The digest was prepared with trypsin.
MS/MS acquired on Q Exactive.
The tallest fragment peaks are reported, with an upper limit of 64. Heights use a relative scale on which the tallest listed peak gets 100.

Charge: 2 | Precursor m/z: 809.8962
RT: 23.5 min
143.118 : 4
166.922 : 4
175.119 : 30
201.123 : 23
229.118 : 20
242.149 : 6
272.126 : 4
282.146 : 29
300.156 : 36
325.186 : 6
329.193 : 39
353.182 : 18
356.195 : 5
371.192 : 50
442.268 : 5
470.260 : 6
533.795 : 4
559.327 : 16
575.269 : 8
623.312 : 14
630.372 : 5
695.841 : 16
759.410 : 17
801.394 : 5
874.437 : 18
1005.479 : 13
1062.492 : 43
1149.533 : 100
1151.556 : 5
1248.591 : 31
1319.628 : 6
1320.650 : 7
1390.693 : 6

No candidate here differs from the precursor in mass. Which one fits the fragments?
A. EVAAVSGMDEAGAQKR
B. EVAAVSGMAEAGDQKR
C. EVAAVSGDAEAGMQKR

Option A.

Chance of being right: 0.99
Ion assignments:
175.12	y1
201.12	a2
229.12	b2
242.15	int(VAA)
282.15	b3-18
300.16	b3
353.18	b4-18
371.19	b4
442.27	a5
470.26	b5
559.33	y5
575.27	y11^2+
630.37	y6
695.84	y14^2+
759.41	y7
874.44	y8
1005.48	y9
1062.49	y10
1149.53	y11
1248.59	y12
1319.63	y13